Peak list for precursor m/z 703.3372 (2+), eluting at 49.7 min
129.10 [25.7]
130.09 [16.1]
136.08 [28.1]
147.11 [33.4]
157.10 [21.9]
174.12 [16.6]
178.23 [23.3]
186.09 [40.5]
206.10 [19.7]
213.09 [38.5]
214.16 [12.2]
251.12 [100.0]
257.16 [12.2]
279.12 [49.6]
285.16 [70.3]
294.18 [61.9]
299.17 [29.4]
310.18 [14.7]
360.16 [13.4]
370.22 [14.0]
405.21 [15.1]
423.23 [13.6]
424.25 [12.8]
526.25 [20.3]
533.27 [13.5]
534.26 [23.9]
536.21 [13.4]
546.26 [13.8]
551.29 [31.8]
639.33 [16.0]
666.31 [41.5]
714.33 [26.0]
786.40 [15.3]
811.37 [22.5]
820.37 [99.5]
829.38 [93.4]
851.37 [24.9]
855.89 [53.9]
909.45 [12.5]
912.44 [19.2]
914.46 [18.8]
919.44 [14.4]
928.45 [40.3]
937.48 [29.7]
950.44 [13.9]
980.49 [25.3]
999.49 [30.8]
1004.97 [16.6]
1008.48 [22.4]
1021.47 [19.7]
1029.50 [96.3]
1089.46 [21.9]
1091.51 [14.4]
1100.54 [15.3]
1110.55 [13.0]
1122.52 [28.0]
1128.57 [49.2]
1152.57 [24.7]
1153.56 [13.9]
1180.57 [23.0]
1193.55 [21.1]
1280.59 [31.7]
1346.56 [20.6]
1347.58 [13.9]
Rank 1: FSATAVYDQEFK (firm)
Theoretical neutral mass: 1404.6561 Da
Explained intensity: 27%
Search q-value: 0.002
Neutral mass: 1404.660 Da
Order not shown by the fragments: F1-A3
Peak annotations:
m/z 147.11: y(1)
m/z 294.18: y(2)
m/z 423.23: y(3)
m/z 551.29: y(4)
m/z 666.31: y(5)
m/z 829.38: y(6)
m/z 928.45: y(7)
m/z 999.49: y(8)
m/z 1100.54: y(9)
m/z 129.10: y(1)-18
m/z 130.09: y(1)-17
m/z 534.26: y(4)-17
m/z 811.37: y(6)-18
m/z 1153.56: y(10)-18
m/z 136.08: immonium Y

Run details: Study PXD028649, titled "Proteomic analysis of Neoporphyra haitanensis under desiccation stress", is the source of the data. The sample originates from Pyropia haitanensis. Freeze-dried thalli lysed in SDT buffer, acetone-precipitated, trypsin-digested, desalted; peptides fractionated and analysed by nano-LC (Easy-nLC 1200, PepMap C18) MS/MS on an Orbitrap Fusion Lumos; label-free quantification. Recorded for this sample: material: thalli; treatment: desiccation to 5% relative water content. The peptides come from proteins digested with trypsin. Instrument: Orbitrap Fusion Lumos; fragmentation: HCD.